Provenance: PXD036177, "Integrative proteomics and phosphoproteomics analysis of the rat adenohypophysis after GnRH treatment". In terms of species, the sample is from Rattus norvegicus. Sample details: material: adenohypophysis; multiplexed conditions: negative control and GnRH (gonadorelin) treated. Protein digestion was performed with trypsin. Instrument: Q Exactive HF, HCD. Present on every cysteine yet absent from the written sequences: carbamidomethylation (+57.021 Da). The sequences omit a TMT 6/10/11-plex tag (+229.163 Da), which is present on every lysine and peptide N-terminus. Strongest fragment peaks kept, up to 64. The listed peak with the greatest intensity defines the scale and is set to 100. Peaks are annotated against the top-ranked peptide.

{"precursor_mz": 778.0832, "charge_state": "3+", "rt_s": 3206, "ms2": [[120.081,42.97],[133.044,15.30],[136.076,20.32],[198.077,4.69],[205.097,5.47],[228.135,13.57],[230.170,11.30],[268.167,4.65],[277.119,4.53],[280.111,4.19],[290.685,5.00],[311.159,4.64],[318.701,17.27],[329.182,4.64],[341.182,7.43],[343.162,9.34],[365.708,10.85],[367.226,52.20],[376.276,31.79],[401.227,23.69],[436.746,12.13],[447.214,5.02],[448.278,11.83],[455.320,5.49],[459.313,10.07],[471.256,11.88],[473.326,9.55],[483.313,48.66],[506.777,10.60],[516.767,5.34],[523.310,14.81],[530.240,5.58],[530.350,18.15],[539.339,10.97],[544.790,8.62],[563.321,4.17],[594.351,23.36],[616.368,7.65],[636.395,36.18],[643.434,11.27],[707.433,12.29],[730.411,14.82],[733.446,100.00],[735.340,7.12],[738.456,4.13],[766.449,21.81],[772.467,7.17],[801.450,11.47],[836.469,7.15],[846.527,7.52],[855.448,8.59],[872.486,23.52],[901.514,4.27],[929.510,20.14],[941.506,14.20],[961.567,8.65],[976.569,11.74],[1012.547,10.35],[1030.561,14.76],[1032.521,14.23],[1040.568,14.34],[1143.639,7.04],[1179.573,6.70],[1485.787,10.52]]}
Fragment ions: 376.276 (y1); 523.310 (y2); 594.351 (y3); 707.433 (y4); 836.469 (y5); 1040.568 (y7); 448.278 (b2); 616.368 (b4); 730.411 (b5); 801.450 (b6); 872.486 (b7); 1032.521 (b8); 1179.573 (b9); 459.313 (y2-CH4SO); 530.350 (y3-CH4SO); 643.434 (y4-CH4SO); 976.569 (y7-CH4SO); 855.448 (b7-NH3); 120.081 (immonium F); 133.044 (immonium C(cam)); 230.170 (whole tag)
Best hit: AFPANAACFLGFEIAM(ox)K
How sure: very strong
Competing matches: none found
Elemental formula: C102[13C]8H168N22[15N]2O27S2; Calculated monoisotopic mass: 2331.2161 Da; Precursor error: +5.0 ppm; Bond coverage: 13 of 16; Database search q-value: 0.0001; Protein's organism: Rattus norvegicus; Order not shown by the fragments: A1-F2, P3-A4, G11-F12
Apparently also in the isolation window: GPVPWYTINLDLPPYK (3+), giving 483.313 (b3); 539.339 (y2); 636.395 (y3); 733.446 (y4); 766.449 (b5); 846.527 (y5); 929.510 (b6); 1030.561 (b7); 1143.639 (b8)